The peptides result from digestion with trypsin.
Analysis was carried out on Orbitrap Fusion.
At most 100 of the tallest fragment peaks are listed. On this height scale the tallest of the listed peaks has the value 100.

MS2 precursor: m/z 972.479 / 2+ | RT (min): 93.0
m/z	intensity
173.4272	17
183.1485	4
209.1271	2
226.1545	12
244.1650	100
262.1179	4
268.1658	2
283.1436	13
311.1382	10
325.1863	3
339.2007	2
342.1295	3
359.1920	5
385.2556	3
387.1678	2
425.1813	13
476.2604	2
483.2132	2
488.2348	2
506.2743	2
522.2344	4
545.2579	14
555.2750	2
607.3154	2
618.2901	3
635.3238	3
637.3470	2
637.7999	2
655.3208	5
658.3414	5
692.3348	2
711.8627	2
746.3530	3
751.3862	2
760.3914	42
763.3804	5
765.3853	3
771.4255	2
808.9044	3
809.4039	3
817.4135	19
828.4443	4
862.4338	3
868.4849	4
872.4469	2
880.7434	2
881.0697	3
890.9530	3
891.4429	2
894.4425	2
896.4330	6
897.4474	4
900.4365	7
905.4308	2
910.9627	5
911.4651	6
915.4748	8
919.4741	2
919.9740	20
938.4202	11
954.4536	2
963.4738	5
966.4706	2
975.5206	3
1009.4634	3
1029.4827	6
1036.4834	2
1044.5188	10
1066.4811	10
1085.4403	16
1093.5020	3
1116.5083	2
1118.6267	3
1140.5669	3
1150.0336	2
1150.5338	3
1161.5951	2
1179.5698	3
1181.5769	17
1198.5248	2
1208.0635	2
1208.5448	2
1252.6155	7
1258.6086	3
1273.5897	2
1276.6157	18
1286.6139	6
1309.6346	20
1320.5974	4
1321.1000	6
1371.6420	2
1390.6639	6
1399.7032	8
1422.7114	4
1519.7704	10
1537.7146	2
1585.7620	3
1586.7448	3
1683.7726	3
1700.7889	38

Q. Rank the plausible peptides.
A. YFNPIGAHESGLIGEDPK (0.99)

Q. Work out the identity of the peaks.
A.
y2: 244.1650
y15^2: 760.3914
b16: 1700.7889
y13: 1309.6346
y16^2: 817.4135
y11: 1181.5769
y5: 545.2579
a2: 283.1436
b3: 425.1813
y2-H2O: 226.1545
b2: 311.1382
y10: 1044.5188
y15: 1519.7704
y9: 915.4748
b13: 1399.7032
y12: 1252.6155
b8: 900.4365
b12: 1286.6139
b9: 1029.4827
y6: 658.3414
p-H2O^2: 963.4738
y3: 359.1920
b7: 763.3804
y13^2: 655.3208
y8: 828.4443
b4: 522.2344
int. FN: 262.1179
y14: 1422.7114
b15: 1585.7620
b7-NH3: 746.3530
b5-NH3: 618.2901
y16-NH3^2+i: 809.4039
y17^2: 890.9530
b16-NH3: 1683.7726
int. EDP: 342.1295
y16-NH3^2: 808.9044
b5: 635.3238
int. NPI: 325.1863
y15-H2O^2: 751.3862
int. PIGA: 339.2007
b6: 692.3348
y7: 771.4255
y14^2: 711.8627
y4: 488.2348
int. PIG: 268.1658
int. PIGAH: 476.2604
b10: 1116.5083

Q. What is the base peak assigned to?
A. The peak at m/z 244.1650 is assigned to y2, which represents the last 2 residues (PK), charge 1+.

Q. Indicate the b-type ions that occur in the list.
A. b2, b3, b4, b5, b6, b7, b8, b9, b10, b12, b13, b15 and b16.

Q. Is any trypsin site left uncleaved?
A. It has none.

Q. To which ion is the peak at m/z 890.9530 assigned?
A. The signal at m/z 890.9530 corresponds to y17^2, namely the last 17 residues (FNPIGAHESGLIGEDPK), charge 2+.